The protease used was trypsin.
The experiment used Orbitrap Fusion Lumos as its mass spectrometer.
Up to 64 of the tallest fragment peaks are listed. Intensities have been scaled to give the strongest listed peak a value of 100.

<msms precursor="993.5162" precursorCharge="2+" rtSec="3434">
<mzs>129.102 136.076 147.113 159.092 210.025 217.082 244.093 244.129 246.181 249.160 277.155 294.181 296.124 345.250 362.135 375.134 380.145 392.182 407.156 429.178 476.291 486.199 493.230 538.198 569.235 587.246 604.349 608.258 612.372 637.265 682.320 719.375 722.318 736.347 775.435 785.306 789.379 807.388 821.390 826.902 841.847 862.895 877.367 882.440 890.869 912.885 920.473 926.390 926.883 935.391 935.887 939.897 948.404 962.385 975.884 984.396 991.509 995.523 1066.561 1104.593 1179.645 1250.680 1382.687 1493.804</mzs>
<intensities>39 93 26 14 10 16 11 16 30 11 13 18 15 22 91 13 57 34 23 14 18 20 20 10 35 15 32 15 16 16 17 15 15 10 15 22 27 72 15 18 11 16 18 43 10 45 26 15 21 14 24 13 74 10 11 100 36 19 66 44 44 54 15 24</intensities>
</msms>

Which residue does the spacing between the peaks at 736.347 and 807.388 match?
The residue mass of alanine (A) is 71.037, which matches the gap of 71.041.

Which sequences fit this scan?
DTYLDKAIAIYDQMVVK
Assignment confidence: 0.99

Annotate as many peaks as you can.
mz,ion
147.11,y1
246.18,y2
345.25,y3
476.29,y4
604.35,y5
719.38,y6
882.44,y7
995.52,y8
1066.56,y9
1179.65,y10
1250.68,y11
1493.80,y13
217.08,b2
380.15,b3
493.23,b4
608.26,b5
736.35,b6
807.39,b7
920.47,b8
991.51,b9
1104.59,b10
1382.69,b12
821.39,b14++
129.10,y1-H2O
362.14,b3-H2O
789.38,b7-H2O
244.09,int. DQ
244.13,int. DK
249.16,int. YL-CO
277.16,int. YL
375.13,int. DQM
392.18,int. YLD
407.16,int. YDQ
538.20,int. YDQM
136.08,imm. Y

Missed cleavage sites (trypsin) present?
1 left uncut: after K6.

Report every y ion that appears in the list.
y1, y2, y3, y4, y5, y6, y7, y8, y9, y10, y11 and y13.

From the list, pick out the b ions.
b2, b3, b4, b5, b6, b7, b8, b9, b10, b12 and b14.